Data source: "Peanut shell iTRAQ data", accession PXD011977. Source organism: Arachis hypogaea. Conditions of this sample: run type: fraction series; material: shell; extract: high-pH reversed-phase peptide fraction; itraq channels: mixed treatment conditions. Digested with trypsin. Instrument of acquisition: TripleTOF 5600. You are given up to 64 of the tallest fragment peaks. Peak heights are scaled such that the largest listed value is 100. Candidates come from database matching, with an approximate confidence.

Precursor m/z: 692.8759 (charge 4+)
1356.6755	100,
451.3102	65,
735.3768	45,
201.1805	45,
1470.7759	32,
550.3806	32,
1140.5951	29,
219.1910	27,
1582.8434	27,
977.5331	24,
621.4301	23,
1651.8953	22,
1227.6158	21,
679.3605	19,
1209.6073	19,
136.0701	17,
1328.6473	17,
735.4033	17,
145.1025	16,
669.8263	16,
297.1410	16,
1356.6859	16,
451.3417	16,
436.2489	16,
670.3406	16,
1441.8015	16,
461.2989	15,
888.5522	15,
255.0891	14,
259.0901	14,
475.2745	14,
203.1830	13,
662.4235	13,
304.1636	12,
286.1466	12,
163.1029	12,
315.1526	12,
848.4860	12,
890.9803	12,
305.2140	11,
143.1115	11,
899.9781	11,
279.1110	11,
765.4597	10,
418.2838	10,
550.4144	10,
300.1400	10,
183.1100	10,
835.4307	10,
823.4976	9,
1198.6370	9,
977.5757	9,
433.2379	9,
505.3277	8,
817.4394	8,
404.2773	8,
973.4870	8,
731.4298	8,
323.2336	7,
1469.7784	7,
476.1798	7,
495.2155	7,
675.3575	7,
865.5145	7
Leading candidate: (itraq8)-RTTGQEYSELLSEFMAAVK(itraq8)
Reliability: 99%
Theoretical neutral mass: 2767.4676 Da; Mass error: +2.5 ppm; Intensity explained: 42%; Bonds covered: 12 of 18; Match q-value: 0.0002; Protein match: Malic enzyme (Ahy_B05g074743, A0A444YZP5); Residues: 200-218
Peak assignments:
mz,ion
305.2140,tag ion
451.3102,y1
550.3806,y2
621.4301,y3
669.8263,b9-H2O^2
735.3768,b10^2
823.4976,y5
835.4307,b12^2
848.4860,b5
973.4870,b14^2
977.5331,b6
1140.5951,b7
1209.6073,b8-H2O
1227.6158,b8
1356.6755,b9
1469.7784,b10
1582.8434,b11